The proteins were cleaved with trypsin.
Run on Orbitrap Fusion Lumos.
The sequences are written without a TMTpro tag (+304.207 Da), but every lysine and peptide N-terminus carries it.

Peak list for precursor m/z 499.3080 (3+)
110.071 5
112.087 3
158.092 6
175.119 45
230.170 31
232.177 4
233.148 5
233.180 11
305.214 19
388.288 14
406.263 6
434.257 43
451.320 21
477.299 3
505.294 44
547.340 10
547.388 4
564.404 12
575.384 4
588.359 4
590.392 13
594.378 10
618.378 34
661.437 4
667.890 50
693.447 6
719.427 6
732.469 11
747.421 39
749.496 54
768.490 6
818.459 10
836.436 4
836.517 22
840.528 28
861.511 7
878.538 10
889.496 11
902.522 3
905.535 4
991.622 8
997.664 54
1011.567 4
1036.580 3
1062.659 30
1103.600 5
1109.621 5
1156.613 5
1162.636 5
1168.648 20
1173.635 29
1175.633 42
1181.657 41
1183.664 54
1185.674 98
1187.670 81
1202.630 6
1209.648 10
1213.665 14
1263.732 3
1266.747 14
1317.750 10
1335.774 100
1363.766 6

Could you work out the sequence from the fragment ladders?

For precursor m/z 499.3080 and charge 3+: neutral mass 1494.902 Da.

Stepping through the y ions from the C-terminus, beginning from water plus a proton (19.018):
y1 175.119: +156.101 = R
y(n) 749.496: +574.377 = an unassigned stretch
y(n) 878.538: +129.042 = E
y(n) 991.622: +113.084 = L/I
y(n) 1062.659: +71.037 = A
Remainder from the last y ion to MH+: 433.25 = E with the terminal +304.21

We read the b series from the N-terminus, starting from a proton (1.007):
b1 434.257: +433.250 = E with the terminal +304.21
b2 505.294: +71.037 = A
b3 618.378: +113.084 = L/I
b4 747.421: +129.043 = E
b5 818.459: +71.038 = A
b6 889.496: +71.037 = A
From: last b ion; to: whole peptide (MH+ - H2O); difference: 588.40 = tentatively K(+304.21) + R, order unknown

b 889.496 plus y 175.119 differs from the neutral mass plus two protons by 432.30 = K(+304.21)

Assigned peptide EALEAAKR, theoretical mass 1494.902 Da. Telling L from I takes more than these masses.

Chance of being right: 99%
Assigned peaks: 112.087 = R-NH3 immonium, 158.092 = y1-NH3, 175.119 = y1, 305.214 = intact tag, 406.263 = a1, 434.257 = b1, 477.299 = a2, 505.294 = b2, 575.384 = internal-AAK, 618.378 = b3, 661.437 = y3-NH3, 719.427 = a4, 732.469 = y4-NH3, 747.421 = b4, 749.496 = y4, 818.459 = b5, 861.511 = y5-NH3, 878.538 = y5, 889.496 = b6, 991.622 = y6, 1062.659 = y7